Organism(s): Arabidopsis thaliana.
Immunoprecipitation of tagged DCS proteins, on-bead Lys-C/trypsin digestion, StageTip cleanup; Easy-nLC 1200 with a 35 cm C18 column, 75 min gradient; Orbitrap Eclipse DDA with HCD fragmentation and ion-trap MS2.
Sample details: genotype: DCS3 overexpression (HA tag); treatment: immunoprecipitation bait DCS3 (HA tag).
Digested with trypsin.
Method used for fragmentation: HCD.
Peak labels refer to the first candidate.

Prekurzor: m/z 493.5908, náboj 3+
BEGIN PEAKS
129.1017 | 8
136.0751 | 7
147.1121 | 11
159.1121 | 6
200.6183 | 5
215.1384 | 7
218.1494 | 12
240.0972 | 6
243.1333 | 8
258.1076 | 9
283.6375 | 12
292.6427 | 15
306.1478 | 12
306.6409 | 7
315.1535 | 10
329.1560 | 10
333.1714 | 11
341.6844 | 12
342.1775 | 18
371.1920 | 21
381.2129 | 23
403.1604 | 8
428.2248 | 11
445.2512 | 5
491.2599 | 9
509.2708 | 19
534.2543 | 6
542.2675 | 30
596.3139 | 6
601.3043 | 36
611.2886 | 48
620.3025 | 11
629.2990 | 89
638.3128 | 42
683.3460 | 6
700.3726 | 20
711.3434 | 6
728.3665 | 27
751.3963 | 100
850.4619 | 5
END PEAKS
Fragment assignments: y(1)+ 147.1121, y(2)+ 218.1494, y(3)+ 381.2129, y(4)+ 509.2708, y(5)+ 638.3128, y(6)+ 751.3963, y(7)+ 850.4619, b(3)+ 329.1560, b(4)+ 428.2248, b(5)+ 542.2675, b(6)+ 629.2990, b(6)++ 315.1535, b(7)+ 728.3665, y(1)-H2O+ 129.1017, y(4)-H2O+ 491.2599, y(5)-H2O+ 620.3025, b(6)-H2O+ 611.2886, b(6)-H2O++ 306.1478, b(6)-NH3++ 306.6409, b(7)-NH3+ 711.3434, a(6)+ 601.3043, a(7)+ 700.3726, internal LE-CO 215.1384, internal EQ-H2O 240.0972, internal LE 243.1333, internal EQ 258.1076, internal LEQ 371.1920, internal LEQY 534.2543, imm. Y 136.0751
Possible peptides:
#1 GRDVNSVLEQYAK: firm, 99%
Theoretical neutral mass: 1477.7525 Da
Precursor error: -1.3 ppm
Intensity explained: 86%
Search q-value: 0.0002
Measured neutral mass: 1477.751 Da
Order taken from the database: G1-D3